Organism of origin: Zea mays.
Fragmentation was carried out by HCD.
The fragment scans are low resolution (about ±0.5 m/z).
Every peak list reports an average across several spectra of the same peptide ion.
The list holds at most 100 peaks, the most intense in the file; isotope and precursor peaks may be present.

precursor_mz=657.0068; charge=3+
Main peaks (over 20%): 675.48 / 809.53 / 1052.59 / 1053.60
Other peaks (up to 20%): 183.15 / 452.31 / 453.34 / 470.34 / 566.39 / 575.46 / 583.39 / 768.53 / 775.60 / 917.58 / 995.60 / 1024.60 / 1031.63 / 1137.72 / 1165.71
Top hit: LTVHMLGGEGGLETEQIGK (probable, 90%)
PTMs: none
Peak annotations: 675.48 [y6], 917.58 [y8], 1031.63 [y10], 809.53 [b8], 995.60 [b10], 1052.59 [b11], 1165.71 [b12], 583.39 [b12^2+], 1024.60 [a11], 1137.72 [a12], 1053.60 [b11 13C]